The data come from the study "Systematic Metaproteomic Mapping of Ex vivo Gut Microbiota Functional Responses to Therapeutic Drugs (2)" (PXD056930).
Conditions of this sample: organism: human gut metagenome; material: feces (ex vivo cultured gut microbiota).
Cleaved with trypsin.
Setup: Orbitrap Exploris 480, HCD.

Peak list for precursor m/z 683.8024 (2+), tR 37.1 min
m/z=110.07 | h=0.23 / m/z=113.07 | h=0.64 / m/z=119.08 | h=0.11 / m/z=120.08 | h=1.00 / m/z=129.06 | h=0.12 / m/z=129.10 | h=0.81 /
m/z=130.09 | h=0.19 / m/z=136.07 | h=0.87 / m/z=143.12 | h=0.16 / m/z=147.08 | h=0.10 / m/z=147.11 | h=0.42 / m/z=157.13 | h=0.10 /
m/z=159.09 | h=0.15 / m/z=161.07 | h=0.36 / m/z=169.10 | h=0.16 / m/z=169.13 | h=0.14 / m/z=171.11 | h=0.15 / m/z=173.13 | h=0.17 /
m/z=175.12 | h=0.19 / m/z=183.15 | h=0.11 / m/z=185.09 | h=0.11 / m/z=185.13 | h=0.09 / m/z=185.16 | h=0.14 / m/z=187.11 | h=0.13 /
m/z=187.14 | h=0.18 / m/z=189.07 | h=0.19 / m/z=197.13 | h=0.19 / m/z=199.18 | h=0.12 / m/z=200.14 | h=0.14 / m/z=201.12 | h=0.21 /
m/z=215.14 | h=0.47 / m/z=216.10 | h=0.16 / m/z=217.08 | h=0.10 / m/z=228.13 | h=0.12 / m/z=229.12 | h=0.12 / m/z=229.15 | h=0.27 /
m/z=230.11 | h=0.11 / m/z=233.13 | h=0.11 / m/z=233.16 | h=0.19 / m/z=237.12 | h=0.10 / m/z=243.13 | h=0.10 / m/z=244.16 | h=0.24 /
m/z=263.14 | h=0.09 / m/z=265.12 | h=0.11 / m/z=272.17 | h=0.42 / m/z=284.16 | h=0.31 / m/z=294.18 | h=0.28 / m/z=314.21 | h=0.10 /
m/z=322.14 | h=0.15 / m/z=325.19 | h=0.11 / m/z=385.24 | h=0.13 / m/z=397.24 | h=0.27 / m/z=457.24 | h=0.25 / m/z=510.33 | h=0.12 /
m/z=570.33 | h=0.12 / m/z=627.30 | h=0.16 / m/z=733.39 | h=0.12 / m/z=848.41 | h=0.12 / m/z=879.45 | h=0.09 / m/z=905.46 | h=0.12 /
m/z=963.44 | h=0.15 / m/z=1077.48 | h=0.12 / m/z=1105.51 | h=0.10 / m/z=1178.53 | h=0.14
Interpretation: GMTNDDYLYFK (confident)
Chemical formula: C62H87N13O20S
Calculated mass: 1365.5911 Da
Precursor mass error: -0.6 ppm
Backbone bonds with an ion: 9 of 10
Neutral mass: 1365.590 Da
Residues whose order the peaks leave open: G1-M2
Peak annotations: 120.08 [immonium F]; 129.10 [y1-18]; 130.09 [y1-17]; 136.07 [immonium Y]; 147.11 [y1]; 161.07 [a2]; 189.07 [b2]; 294.18 [y2]; 457.24 [y3]; 570.33 [y4]; 733.39 [y5]; 848.41 [y6]; 963.44 [y7]; 1077.48 [y8]; 1178.53 [y9]